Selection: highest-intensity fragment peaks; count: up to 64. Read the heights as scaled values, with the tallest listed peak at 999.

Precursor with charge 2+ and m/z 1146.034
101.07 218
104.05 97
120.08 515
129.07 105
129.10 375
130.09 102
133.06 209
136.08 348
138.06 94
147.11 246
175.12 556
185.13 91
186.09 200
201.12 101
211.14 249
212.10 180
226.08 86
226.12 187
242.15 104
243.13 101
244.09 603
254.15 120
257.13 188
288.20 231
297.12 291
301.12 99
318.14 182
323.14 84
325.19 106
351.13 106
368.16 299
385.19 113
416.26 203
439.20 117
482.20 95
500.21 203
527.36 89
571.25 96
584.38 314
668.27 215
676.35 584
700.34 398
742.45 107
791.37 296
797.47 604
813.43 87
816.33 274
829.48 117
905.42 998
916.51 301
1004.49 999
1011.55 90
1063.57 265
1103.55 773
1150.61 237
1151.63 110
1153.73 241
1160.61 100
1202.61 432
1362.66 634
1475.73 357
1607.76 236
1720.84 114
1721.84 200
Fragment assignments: y1+ (175.12), y2+ (288.20), y3+ (416.26), y5+ (676.35), y6+ (791.37), y7+ (905.42), y8+ (1004.49), y9+ (1103.55), y10+ (1202.61), y11+ (1362.66), y12+ (1475.73), y14+ (1720.84), b2+ (244.09), b3+ (301.12), b5+ (500.21), b6+ (571.25), b8+ (816.33), b2-H2O+ (226.08), b5-H2O+ (482.20), b7-NH3+ (668.27), int. QG (186.09), int. QL (242.15), int. GQA (257.13), int. QGQA (385.19), Imm-Q (101.07), Imm-M (104.05), y14+ isotope (1721.84)
ID: DQGQAANMLC(+57.02)VVVNDMEQLR
Probability correct: 0.99
Close rivals: -
Modified residues: carbamidomethylation on C10
Calculated mass: 2290.0504 Da
Protein match: Protein unc-13 homolog D (UNC13D, Q70J99)
Residues: 690-709
Species: Homo sapiens
Measured neutral mass: 2290.053 Da
Order not shown by the fragments: D1-Q2, Q4-A5, N7-M8, M16-E17

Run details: The material is from Homo sapiens. Recorded for this sample: material: cell line; strain: OVCA433. The digest was prepared with trypsin. Peptides were fragmented with HCD.